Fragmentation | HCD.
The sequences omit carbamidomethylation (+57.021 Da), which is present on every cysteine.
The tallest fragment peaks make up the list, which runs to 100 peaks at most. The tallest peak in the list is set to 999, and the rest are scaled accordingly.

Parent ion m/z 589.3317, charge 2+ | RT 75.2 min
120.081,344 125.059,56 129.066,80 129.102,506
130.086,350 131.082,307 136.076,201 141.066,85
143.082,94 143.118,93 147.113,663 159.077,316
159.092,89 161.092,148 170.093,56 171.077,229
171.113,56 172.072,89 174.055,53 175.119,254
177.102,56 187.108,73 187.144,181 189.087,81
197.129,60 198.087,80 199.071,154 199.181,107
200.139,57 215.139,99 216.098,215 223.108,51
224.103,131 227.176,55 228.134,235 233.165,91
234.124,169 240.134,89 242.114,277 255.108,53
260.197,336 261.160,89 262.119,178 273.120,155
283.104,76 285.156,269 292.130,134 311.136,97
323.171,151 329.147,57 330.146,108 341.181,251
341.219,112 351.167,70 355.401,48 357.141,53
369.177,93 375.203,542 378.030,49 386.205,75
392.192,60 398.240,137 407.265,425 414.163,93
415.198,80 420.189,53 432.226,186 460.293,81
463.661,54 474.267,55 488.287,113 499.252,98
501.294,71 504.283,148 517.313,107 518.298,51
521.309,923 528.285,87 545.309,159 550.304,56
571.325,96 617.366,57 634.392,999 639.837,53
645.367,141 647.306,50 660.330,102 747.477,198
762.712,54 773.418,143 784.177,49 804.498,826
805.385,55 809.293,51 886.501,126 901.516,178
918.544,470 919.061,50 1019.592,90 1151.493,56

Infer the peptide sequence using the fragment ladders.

In neutral form, the 2+ precursor at m/z 589.3317 has a mass of 1176.649 Da.

y ladder as read from the C-terminus, with water plus a proton (19.018) as the base:
y1 147.113: +128.095 = K
y2 260.197: +113.084 = L/I
y3 407.265: +147.068 = F
y4 521.309: +114.044 = N
y5 634.392: +113.083 = L/I
y6 747.477: +113.085 = L/I
y7 804.498: +57.021 = G
y8 918.544: +114.046 = N
y9 1019.592: +101.048 = T
The whole peptide (MH+) lies 158.06 above the last y ion, matching a gap consistent with A + S, or G + T

These steps get as far as <gap 158.06>TNGLLNFLK, leaving the gaps open. L is written for L/I.

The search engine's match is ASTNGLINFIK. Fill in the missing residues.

The gap of 158.06 is AS, calculated 158.069.
Calculated mass 1176.650 Da; observed 1176.649 Da.

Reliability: almost certain
Matched peaks: 120.081 -> imm(F) | 129.102 -> y1-H2O+ | 130.086 -> y1-NH3+ | 131.082 -> a2+ | 141.066 -> b2-H2O+ | 143.118 -> int(GL-CO) | 147.113 -> y1+ | 159.077 -> b2+ | 161.092 -> int(ST-CO) | 171.077 -> int(ST-H2O) | 171.113 -> int(GL) | 172.072 -> int(NG) | 189.087 -> int(ST) | 198.087 -> int(TN-H2O) | 199.181 -> int(LI-CO) | 200.139 -> int(IN-CO) | 216.098 -> int(TN) | 227.176 -> int(LI) | 228.134 -> int(IN) | 233.165 -> int(FI-CO) | 234.124 -> int(NF-CO) | 242.114 -> b3-H2O+ | 255.108 -> int(TNG-H2O) | 260.197 -> y2+ | 261.160 -> int(FI) | 262.119 -> int(NF) | 273.120 -> int(TNG) | 285.156 -> int(NGL) | 341.219 -> int(LIN) | 357.141 -> b4-NH3+ | 375.203 -> int(INF) | 386.205 -> int(TNGL) | 398.240 -> int(NGLI) | 407.265 -> y3+ | 414.163 -> b5-NH3+ | 488.287 -> int(LINF) | 501.294 -> y9-H2O++ | 504.283 -> y4-NH3+ | 521.309 -> y4+ | 617.366 -> y5-NH3+ | 634.392 -> y5+ | 747.477 -> y6+ | 804.498 -> y7+ | 901.516 -> y8-NH3+ | 918.544 -> y8+ | 1019.592 -> y9+